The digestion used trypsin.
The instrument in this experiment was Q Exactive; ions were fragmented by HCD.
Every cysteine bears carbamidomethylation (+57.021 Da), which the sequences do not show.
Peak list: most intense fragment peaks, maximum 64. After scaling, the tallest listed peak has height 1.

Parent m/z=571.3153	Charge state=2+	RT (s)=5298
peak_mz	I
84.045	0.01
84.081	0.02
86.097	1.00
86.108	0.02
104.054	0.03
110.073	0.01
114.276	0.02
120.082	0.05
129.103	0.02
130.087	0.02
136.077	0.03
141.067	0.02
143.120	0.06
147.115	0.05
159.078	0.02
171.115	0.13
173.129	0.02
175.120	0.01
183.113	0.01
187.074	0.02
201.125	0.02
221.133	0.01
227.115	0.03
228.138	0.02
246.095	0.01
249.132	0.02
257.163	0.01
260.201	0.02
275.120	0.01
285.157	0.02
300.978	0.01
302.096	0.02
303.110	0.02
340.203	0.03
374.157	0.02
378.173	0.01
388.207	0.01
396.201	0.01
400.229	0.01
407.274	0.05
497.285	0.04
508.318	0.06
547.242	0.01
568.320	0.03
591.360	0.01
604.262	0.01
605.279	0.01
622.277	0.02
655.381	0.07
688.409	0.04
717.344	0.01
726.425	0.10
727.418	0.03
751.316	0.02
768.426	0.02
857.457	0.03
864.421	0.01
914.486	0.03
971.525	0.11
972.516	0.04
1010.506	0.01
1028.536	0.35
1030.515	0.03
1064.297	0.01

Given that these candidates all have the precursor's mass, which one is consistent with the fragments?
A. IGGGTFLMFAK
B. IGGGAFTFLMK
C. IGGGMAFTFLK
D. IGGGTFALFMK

Answer: C
Match counts for b and y ions: 7 for A, 7 for B, 11 for C and 7 for D.

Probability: 99%
Identified fragments:
immonium K-NH3: 84.081
immonium L/I: 86.097
immonium M: 104.054
immonium F: 120.082
y1-H2O: 129.103
y1-NH3: 130.087
a2: 143.120
y1: 147.115
b2: 171.115
b3: 228.138
GGM internal: 246.095
a4: 257.163
y2: 260.201
b4: 285.157
y3: 407.274
y4: 508.318
y5: 655.381
b8-H2O: 717.344
y6: 726.425
y7: 857.457
b9-H2O: 864.421
y8: 914.486
y9: 971.525
y10-H2O: 1010.506
y10: 1028.536